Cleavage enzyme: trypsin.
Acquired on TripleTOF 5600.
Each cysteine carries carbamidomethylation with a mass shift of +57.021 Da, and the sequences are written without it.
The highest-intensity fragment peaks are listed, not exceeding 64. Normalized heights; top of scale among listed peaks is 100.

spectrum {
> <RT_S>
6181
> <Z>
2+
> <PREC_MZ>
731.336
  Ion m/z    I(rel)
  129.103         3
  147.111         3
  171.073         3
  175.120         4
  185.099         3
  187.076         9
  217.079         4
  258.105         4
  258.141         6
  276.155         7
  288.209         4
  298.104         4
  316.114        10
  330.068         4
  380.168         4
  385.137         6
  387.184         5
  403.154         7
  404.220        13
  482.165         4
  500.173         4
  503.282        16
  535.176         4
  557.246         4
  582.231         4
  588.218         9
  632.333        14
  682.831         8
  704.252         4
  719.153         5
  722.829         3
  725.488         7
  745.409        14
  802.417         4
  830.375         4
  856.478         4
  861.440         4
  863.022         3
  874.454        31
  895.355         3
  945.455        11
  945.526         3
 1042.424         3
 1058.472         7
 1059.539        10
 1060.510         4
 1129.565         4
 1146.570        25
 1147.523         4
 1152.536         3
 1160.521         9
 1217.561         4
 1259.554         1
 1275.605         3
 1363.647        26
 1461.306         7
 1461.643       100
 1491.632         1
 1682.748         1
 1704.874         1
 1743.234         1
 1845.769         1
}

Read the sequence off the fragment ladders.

Precursor m/z 731.336, charge 2+, neutral mass 1460.657 Da.

Beginning at water plus a proton (19.018), read the y ions from the C-terminus:
y1 147.111: +128.093 = K
y2 276.155: +129.044 = E
y3 404.220: +128.065 = Q
y4 503.282: +99.062 = V
y5 632.333: +129.051 = E
y6 745.409: +113.076 = L/I
y7 874.454: +129.045 = E
y9 1059.539: +185.085 = a gap, perhaps A + N, or G + Q
y10 1146.570: +87.031 = S
y11 1275.605: +129.035 = E
MH+ minus the last y ion: 186.06 = a gap, perhaps W, or A + D, or E + G

b series (read from the N-terminus; start 1.007, a proton):
b(n) 316.114: +315.107 = a gap, perhaps E + W
b(n) 403.154: +87.040 = S
b(n) 588.218: +185.064 = a gap, perhaps A + N, or G + Q
b(n) 1058.472: +470.254 = a gap (residues unknown)
What is left from the last b ion to MH+ less water: 385.18 = a gap (residues unknown)

So far the sequence reads [186.06]ES[185.064]ELEVQEK, with masses in place of the unread parts. Mass does not tell L from I, so L stands for either.

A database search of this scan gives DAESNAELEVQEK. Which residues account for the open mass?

- DA: calculated 186.064, observed 186.06
- NA: calculated 185.080, observed 185.064
The whole peptide comes to 1460.663 Da, against 1460.657 measured.

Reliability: almost certain
Peak identities:
y1	147.111
y2	276.155
y3	404.220
y4	503.282
y5	632.333
y6	745.409
y7	874.454
y9	1059.539
y10	1146.570
y11	1275.605
b3	316.114
b4	403.154
b6	588.218
b10	1058.472
y1-H2O	129.103
y2-H2O	258.141
y3-NH3	387.184
b3-H2O	298.104
b4-H2O	385.137
precursor-NH3^2	722.829